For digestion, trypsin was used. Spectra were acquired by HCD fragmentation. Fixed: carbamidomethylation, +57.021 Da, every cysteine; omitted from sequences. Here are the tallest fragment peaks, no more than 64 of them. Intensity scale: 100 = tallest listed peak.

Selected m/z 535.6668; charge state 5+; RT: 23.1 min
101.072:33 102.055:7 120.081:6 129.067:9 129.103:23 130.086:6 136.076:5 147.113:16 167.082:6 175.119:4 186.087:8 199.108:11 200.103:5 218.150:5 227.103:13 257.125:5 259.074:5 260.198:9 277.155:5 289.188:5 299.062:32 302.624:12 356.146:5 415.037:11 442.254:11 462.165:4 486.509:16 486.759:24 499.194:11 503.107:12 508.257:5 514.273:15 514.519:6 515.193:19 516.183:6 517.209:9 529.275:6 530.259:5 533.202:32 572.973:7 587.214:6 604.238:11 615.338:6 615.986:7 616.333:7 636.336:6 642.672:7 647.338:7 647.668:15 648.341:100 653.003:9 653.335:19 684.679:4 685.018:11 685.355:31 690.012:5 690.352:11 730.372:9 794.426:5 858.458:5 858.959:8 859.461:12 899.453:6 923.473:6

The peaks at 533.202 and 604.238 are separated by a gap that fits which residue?
The spacing of 71.036 matches alanine (A), whose residue mass is 71.037.

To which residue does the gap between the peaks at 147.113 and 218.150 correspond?
The two peaks differ by 71.037; this matches alanine (A), residue mass 71.037.

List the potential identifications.
1) EM(+15.99)ANAAQPEESTKKEGVKDTPQAAK (confidence 0.99)

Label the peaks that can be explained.
101.072 (immonium Q); 102.055 (a1); 129.103 (y1-H2O); 130.086 (y1-NH3); 147.113 (y1); 218.150 (y2); 257.125 (internal ANA); 259.074 (b2-H2O); 289.188 (y3); 356.146 (internal PEE); 462.165 (b4); 515.193 (b5-H2O); 516.183 (b5-NH3); 533.202 (b5); 572.973 (y16+++); 587.214 (b6-NH3); 604.238 (b6); 615.338 (y6); 615.986 (y17+++); 648.341 (y18+++); 730.372 (y7); 794.426 (y15++); 858.458 (y8); 858.959 (y16++); 859.461 (y16++ M+1); 923.473 (y17++)

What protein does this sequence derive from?
Zinc finger CCCH domain-containing protein 8 (ZC3H8, Q8N5P1), residues 102 to 126.

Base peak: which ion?
The ion y18+++ accounts for m/z 648.341: the last 18 residues (PEESTKKEGVKDTPQAAK), charge 3+.

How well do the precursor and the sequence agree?
Referenced to the computed m/z of 535.6656, the error is +2.3 ppm.

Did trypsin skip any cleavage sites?
The number of missed sites is 3: after K13, K14 and K18.